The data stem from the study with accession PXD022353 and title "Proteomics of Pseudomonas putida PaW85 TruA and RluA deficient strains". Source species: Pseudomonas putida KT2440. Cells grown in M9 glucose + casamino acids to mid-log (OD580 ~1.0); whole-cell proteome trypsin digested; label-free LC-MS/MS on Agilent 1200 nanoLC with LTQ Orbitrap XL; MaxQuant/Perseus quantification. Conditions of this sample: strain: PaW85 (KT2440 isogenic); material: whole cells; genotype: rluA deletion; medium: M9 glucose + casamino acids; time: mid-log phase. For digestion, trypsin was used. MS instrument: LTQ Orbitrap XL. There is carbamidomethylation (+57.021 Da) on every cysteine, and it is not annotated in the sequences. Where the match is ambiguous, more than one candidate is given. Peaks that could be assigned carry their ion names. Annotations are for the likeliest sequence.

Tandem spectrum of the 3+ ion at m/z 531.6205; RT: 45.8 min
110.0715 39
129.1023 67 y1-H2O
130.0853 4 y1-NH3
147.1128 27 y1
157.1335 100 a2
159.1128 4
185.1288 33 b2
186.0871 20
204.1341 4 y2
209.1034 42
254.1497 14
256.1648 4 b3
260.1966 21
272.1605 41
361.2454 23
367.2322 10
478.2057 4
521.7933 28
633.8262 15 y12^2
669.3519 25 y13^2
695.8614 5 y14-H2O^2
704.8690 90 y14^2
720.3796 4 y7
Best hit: ALAATSTEKSTINTGK
Probability: 0.90
Also possible: n/a
Mods: none | Precursor error: -1.3 ppm | Intensity explained: 60% | Bonds covered: 6 of 15 | Protein: Ribonucleoside-diphosphate reductase (nrdA, Q88NM8) | Protein's organism: Pseudomonas putida | Observed mass: 1591.840 Da | Residues the ladder does not order: A1-L2, T5-K9, S10-T14